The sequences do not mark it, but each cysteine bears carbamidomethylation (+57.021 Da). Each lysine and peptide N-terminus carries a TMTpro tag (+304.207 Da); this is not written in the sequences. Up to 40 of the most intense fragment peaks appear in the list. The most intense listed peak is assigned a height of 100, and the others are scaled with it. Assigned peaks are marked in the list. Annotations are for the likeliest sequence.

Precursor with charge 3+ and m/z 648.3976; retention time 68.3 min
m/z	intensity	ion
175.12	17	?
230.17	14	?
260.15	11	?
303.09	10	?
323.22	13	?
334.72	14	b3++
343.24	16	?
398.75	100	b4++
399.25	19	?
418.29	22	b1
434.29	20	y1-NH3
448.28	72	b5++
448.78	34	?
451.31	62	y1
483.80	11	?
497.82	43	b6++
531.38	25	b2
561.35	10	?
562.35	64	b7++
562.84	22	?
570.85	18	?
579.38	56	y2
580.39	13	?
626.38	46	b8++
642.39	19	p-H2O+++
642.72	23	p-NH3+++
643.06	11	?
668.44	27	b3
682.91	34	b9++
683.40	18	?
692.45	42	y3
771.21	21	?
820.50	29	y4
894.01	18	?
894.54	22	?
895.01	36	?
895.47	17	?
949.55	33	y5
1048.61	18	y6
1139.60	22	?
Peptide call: LLHQVVEQLQK - 99%
Mods: only the fixed ones
Formula: C76[13C]14H153N19[15N]4O23
Precursor error: -7.8 ppm
Explained intensity: 67%
From protein: DNA polymerase beta (POLB, P06746)
Residues whose order the peaks leave open: none

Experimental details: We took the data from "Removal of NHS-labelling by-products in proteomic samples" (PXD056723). The study covers Homo sapiens and Bos taurus. Recorded for this sample: strain: Expi293; material: cell line tryptic peptides; treatment: Tris quench. Proteolytic enzyme: trypsin. How were the spectra acquired? On Orbitrap Ascend, using HCD.